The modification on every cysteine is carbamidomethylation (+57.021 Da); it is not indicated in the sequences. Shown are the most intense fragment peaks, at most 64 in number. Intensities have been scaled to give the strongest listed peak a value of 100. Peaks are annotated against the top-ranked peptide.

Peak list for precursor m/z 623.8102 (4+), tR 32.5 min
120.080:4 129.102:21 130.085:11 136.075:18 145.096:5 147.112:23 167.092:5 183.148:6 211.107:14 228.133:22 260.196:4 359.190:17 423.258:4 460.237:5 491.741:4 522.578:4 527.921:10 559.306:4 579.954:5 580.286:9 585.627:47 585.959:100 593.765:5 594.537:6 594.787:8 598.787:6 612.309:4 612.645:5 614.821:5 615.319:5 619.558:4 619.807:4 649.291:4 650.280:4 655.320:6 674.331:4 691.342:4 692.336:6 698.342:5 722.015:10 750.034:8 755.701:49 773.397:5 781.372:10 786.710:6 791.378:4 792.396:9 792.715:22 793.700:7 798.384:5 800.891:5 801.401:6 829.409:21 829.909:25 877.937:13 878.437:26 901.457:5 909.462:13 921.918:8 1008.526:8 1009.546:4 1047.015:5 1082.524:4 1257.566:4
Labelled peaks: 147.112 y1 +K | 260.196 y2 +I | 423.258 y3 +Y | 781.372 y6 +DQD | 909.462 y7 +K | 1008.526 y8 +V | 522.578 y14 3+ | 612.309 y16 3+ +IR | 655.320 y17 3+ +E | 1047.015 y18 2+ +E | 698.342 y18 3+ | 1082.524 y19 2+ +A | 722.015 y19 3+ | 755.701 y20 3+ +T | 798.384 y21 3+ +Q | 228.133 b2 +VQ | 792.396 b15 2+ | 129.102 y1-H2O | 130.085 y1-NH3 | 211.107 b2-NH3 | 619.558 p-NH3 4+ | 136.075 Imm-Y | 612.645 y16 3+ isotope | 619.807 p-NH3 4+ isotope
Potential peptides:
1. VQTAEEIRDEGNAAVKDQDYIK (0.99)
Precursor mass error: -3.0 ppm
Share of listed intensity explained: 37%
Backbone bonds with an ion: 13 of 21
From protein: UNC-45 (unc-45, G5EG62)
Residues: 5-26
Observed mass: 2491.212 Da
Residues whose order the peaks leave open: I7-R8, D9-A14, D17-D19

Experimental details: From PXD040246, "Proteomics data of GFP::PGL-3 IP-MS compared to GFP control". Organism(s): Caenorhabditis elegans. Conditions of this sample: material: embryos; treatment: heat stress (26 °C); extract: GFP-Trap immunoprecipitation. The proteins underwent trypsin digestion. Fragmentation by HCD; spectra measured on Orbitrap Exploris 480.